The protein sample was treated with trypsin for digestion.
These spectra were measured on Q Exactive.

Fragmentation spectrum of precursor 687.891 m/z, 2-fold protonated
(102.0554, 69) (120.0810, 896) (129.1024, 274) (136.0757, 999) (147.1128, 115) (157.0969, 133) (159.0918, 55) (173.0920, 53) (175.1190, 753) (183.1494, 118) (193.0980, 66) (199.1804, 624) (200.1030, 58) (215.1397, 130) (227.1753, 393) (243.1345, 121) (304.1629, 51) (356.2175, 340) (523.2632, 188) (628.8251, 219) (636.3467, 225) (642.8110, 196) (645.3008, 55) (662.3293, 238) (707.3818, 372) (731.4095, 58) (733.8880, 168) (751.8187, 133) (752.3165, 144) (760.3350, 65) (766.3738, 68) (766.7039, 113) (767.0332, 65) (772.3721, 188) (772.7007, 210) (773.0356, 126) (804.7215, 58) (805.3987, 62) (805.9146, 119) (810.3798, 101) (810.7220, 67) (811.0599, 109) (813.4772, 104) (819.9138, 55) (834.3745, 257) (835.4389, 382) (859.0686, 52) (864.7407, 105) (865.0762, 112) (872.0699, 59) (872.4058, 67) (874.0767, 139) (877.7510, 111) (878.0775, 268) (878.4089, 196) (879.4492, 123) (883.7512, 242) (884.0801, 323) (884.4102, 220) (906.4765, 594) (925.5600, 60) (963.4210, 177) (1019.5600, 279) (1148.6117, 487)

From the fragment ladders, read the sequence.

With m/z 687.891 and charge 2+, the precursor has a neutral mass of 1373.767 Da.

Reading from the C-terminal end, the y series starts at water plus a proton (19.018):
y1 175.1190: +156.1012 = R
y(n) 523.2632: +348.1442 = a gap (residues unknown)
y(n) 636.3467: +113.0835 = L/I
y(n) 707.3818: +71.0351 = A
y(n) 835.4389: +128.0571 = Q
y(n) 906.4765: +71.0376 = A
y(n) 1019.5600: +113.0835 = L/I
y(n) 1148.6117: +129.0517 = E
Remainder from the last y ion to MH+: 226.16 = perhaps L/I + L/I

b ions in order from the N-terminus, measured from a proton (1.007):
b2 227.1753: +226.1680 = perhaps L/I + L/I
b3 356.2175: +129.0422 = E

Partial sequence: [gap 226.1680]ELAQAL[gap 348.1442]R. Mass does not tell L from I, so L stands for either.

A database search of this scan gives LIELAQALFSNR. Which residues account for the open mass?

The gap of 226.1680 is LI, calculated 226.168.
The gap of 348.1442 is FSN, calculated 348.143.
Total: 1373.767 Da calculated, 1373.767 Da from the precursor.

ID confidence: 99%
Peak annotations: imm. E 102.0554, imm. F 120.0810, y1 175.1190, a2 199.1804, internal AQ 200.1030, internal IE-CO 215.1397, b2 227.1753, internal IE 243.1345, b3 356.2175, y4 523.2632, y5 636.3467, y6 707.3818, y7 835.4389, y8 906.4765, y9 1019.5600, y10 1148.6117